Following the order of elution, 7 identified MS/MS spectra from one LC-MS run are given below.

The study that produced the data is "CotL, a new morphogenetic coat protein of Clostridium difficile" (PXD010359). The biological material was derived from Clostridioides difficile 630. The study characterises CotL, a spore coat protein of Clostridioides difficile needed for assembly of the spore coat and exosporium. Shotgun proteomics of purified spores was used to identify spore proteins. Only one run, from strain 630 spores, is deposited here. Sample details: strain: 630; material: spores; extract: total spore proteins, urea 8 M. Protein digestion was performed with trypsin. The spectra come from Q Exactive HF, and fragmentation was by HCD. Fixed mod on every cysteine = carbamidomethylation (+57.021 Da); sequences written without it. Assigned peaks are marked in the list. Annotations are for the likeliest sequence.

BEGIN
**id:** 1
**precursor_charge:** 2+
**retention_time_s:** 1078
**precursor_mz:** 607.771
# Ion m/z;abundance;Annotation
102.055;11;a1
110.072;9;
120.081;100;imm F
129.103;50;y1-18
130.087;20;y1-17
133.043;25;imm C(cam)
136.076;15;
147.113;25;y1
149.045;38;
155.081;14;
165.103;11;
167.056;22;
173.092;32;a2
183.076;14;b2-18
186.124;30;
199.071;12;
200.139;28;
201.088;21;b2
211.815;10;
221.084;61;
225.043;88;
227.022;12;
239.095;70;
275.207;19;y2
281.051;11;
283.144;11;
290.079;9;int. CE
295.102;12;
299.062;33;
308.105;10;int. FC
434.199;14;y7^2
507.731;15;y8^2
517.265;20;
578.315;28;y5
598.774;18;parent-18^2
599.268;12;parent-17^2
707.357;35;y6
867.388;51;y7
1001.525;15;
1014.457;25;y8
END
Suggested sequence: EAFCESSEKK
Match confidence: 99%
Source protein: Uncharacterized protein (CD630_15810, Q186D6); Order taken from the database: E1-A2, S6-E8

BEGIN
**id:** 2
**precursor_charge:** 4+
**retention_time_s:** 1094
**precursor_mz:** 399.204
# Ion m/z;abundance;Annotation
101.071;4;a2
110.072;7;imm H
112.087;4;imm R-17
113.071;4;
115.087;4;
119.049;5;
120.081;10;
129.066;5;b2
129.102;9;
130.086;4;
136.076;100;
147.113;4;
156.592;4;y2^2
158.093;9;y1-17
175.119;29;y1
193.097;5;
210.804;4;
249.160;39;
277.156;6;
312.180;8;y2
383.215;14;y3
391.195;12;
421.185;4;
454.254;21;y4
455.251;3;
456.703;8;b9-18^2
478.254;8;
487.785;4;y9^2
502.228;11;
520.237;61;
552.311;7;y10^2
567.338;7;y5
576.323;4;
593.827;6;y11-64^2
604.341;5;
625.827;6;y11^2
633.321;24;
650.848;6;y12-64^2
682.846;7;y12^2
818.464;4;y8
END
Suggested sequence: AGTNM[Oxidation]ERPGPLAAHR
Match confidence: 99%
Source protein: D-proline reductase proprotein prdA (prdA, Q17ZY9); Order taken from the database: A1-G2, P8-P10

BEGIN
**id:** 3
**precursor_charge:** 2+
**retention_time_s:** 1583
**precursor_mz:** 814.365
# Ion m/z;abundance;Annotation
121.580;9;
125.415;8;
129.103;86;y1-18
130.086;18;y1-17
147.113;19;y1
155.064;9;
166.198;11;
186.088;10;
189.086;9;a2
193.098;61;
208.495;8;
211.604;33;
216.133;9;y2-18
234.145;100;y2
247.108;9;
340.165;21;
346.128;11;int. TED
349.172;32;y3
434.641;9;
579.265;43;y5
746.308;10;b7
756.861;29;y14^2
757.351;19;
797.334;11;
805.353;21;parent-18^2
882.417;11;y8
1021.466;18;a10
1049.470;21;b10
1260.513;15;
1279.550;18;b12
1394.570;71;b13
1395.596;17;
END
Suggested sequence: DTGSNRDFGVTEDSK
Match confidence: 90%
Source protein: Spore coat protein-manganese catalase (cotG, Q186C1); Order taken from the database: T2-D7, F8-V10, T11-E12

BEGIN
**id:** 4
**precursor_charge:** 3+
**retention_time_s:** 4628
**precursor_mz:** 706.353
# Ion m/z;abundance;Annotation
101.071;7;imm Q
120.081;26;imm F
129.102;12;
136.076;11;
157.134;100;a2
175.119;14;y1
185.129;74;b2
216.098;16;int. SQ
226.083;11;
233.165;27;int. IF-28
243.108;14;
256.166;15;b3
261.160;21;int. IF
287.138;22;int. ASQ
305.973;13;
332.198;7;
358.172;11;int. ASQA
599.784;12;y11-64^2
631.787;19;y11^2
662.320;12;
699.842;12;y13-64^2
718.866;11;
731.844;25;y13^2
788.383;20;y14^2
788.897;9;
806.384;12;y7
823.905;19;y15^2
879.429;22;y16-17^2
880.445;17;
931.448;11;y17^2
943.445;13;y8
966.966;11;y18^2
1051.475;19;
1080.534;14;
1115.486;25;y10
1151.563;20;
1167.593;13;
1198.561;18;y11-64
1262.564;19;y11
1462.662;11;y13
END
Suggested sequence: ALASQALSIFGDHQDVM[Oxidation]AAR
Match confidence: 99%
Source protein: Pyruvate:ferredoxin oxidoreductase (pfo, Q183B6); Order taken from the database: A1-L2, S4-Q5, S8-I9, G11-D12, Q14-A19

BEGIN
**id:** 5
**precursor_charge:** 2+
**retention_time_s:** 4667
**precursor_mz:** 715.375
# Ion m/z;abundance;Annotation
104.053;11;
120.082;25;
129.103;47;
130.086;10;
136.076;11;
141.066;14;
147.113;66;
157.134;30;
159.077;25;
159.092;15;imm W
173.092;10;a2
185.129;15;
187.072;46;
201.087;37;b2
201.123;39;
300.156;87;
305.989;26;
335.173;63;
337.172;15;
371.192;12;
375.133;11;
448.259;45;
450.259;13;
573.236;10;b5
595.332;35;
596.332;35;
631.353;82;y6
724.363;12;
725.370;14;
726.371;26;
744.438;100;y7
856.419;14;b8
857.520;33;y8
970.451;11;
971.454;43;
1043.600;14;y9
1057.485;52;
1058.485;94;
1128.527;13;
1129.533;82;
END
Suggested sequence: AEADWIIGINATR
Match confidence: 99%
Source protein: DNA topoisomerase 3 (topB2, Q185E5); Order taken from the database: A1-E2, A3-D4, I9-R13

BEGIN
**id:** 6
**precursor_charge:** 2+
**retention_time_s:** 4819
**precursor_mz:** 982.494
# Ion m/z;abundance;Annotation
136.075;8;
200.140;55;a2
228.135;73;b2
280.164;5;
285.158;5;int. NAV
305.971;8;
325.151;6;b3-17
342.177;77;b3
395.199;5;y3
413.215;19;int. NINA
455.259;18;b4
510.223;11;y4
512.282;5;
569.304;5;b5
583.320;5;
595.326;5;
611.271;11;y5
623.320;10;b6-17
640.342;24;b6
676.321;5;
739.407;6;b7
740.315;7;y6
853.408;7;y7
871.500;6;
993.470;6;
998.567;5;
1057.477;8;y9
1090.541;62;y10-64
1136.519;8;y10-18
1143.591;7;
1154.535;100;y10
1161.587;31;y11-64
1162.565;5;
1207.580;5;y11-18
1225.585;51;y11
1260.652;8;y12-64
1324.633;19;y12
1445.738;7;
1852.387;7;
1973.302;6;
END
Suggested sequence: NININAVAPGFIETDM[Oxidation]TK
Match confidence: 99%
Source protein: 3-oxoacyl-[acyl-carrier-protein] reductase (fabG, Q18B45); Order taken from the database: N1-I2, G10-F11, M16-K18

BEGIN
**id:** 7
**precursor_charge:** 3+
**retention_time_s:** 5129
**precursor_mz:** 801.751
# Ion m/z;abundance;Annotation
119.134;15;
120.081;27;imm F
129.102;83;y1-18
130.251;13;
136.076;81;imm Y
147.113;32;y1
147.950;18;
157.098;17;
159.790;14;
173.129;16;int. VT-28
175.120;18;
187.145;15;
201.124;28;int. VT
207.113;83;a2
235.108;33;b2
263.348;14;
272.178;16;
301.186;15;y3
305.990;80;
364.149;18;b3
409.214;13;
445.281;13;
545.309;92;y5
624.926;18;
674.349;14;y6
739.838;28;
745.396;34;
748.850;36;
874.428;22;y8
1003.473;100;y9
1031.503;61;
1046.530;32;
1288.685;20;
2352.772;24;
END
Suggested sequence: AYELTGNKPIVTIEEAEPFGPK
Match confidence: 90%
Source protein: Dipicolinate synthase subunit B (spoVFB, Q184F7); Order taken from the database: A1-Y2, L4-I13, E15-A16, P18-F19, G20-P21